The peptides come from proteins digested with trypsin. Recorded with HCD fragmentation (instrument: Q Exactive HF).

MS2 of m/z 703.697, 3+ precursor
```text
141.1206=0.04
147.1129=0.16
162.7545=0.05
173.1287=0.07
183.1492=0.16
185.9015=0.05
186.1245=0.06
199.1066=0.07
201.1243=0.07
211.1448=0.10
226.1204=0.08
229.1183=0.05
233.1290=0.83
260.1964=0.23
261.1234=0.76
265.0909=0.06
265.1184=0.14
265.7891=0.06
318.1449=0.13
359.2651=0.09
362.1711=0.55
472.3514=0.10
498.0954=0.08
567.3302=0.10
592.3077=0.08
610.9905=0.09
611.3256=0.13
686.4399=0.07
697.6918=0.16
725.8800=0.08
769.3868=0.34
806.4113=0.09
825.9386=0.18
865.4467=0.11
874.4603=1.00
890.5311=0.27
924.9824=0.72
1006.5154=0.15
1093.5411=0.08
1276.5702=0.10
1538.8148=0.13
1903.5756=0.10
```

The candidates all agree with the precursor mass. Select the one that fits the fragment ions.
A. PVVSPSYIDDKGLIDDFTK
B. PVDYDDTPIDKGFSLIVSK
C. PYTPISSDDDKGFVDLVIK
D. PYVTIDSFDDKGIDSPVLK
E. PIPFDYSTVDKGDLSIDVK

Choose C, PYTPISSDDDKGFVDLVIK. In terms of matched b and y ions, the counts are 2 for A, 2 for B, 16 for C, 6 for D and 3 for E.

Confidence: very strong
Peak labels:
m/z 147.11: y1
m/z 260.20: y2
m/z 359.27: y3
m/z 472.35: y4
m/z 686.44: y6
m/z 890.53: y8
m/z 567.33: y10^2
m/z 725.88: y13^2
m/z 769.39: y14^2
m/z 825.94: y15^2
m/z 874.46: y16^2
m/z 924.98: y17^2
m/z 1006.52: y18^2
m/z 261.12: b2
m/z 362.17: b3
m/z 1276.57: b12
m/z 865.45: y16-H2O^2
m/z 233.13: a2
m/z 697.69: p-H2O^3
m/z 173.13: IS-CO internal
m/z 183.15: PI-CO internal
m/z 186.12: KG internal
m/z 199.11: TP internal
m/z 201.12: IS internal
m/z 211.14: PI internal
m/z 229.12: DL internal
m/z 265.12: YT internal